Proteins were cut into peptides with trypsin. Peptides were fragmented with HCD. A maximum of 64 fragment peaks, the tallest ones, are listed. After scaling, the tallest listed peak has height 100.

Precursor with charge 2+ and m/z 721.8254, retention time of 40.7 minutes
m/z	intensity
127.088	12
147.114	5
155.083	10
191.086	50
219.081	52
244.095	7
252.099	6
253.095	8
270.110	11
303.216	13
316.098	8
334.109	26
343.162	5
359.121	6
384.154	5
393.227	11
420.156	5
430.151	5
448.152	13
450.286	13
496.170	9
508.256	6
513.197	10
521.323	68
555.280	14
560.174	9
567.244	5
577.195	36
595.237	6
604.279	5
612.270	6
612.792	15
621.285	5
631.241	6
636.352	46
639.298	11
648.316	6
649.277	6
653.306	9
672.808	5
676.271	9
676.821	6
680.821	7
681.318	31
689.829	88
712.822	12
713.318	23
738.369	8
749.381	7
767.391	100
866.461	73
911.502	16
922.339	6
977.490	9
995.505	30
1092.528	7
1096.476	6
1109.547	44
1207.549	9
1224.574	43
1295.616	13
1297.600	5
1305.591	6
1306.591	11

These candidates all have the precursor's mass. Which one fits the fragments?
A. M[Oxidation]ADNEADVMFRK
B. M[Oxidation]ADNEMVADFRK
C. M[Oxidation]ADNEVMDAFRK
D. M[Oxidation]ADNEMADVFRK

C fits best. Per candidate, the matched b and y ions number 15 for A, 16 for B, 20 for C and 15 for D.

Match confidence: 99%
Fragment matches: y1 +K 147.114; y2 +R 303.216; y3 +F 450.286; y4 +A 521.323; y5 +D 636.352; y6 +M 767.391; y7 +V 866.461; y8 +E 995.505; y9 +N 1109.547; y9++ 555.280; y10 +D 1224.574; y10++ 612.792; y11 +A 1295.616; y11++ 648.316; b2 +M[Oxidation]A 219.081; b3 +D 334.109; b4 +N 448.152; b5 +E 577.195; b6 +V 676.271; b8 +MD 922.339; y6-H2O 749.381; y8-H2O 977.490; y9-NH3 1092.528; y10-NH3 1207.549; y10-NH3++ 604.279; b2-CH4SO 155.083; b3-CH4SO 270.110; b3-H2O 316.098; b4-CH4SO 384.154; b5-CH4SO 513.197; b5-NH3 560.174; b6-CH4SO 612.270; a2 191.086; a4 420.156; parent-CH4SO++ 689.829; parent-H2O++ 712.822; parent-NH3++ 713.318; int NE 244.095; int NEV 343.162; int DNE 359.121